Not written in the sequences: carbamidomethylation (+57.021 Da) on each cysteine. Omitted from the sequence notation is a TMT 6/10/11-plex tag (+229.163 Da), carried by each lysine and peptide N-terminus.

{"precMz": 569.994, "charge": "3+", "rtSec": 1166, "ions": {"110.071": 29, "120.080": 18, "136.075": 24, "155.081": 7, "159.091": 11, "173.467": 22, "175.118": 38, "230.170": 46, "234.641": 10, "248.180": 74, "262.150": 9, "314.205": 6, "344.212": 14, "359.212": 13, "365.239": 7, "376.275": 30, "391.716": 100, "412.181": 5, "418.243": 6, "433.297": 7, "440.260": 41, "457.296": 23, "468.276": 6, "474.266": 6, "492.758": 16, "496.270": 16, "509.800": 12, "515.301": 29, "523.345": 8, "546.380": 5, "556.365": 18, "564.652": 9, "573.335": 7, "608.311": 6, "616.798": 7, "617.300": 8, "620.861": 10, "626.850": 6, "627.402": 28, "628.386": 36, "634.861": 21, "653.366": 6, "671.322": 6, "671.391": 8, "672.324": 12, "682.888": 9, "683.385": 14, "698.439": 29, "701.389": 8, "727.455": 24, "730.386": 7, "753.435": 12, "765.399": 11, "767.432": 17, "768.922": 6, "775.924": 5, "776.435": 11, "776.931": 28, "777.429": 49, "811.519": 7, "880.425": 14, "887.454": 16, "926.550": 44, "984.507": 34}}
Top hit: NLVAALDGREPPAR
Certainty: secure
Mods: only the fixed ones; Calculated mass: 1706.9631 Da; Intensity explained: 40%; Cleavages seen: 10 of 13; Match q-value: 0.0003; From protein: FAD/NAD(P)-binding domain-containing protein (CTHT_0049480, G0SBA1); Species: Chaetomium thermophilum; Residues whose order the peaks leave open: G8-E10, P12-A13
Annotation: 175.118 (y1); 230.170 (whole tag); 344.212 (b1); 391.716 (y7^2+); 440.260 (y4); 457.296 (b2); 556.365 (b3); 627.402 (b4); 634.861 (b10^2+); 682.888 (y13^2+); 683.385 (b11^2+); 698.439 (b5); 765.399 (y7-17); 767.432 (b13^2+); 811.519 (b6); 880.425 (y8-17); 926.550 (b7)

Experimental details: The sample was taken from Thermochaetoides thermophila. Conditions of this sample: strain: CGMCC 3.17990; material: mycelium; medium: CCM medium; time: 3 days growth; temperature: 30, 50 and 55 °C mixed in one TMT set; fraction: 13. Digestion protease: trypsin. Fragment spectra were generated by HCD and measured on Q Exactive Plus.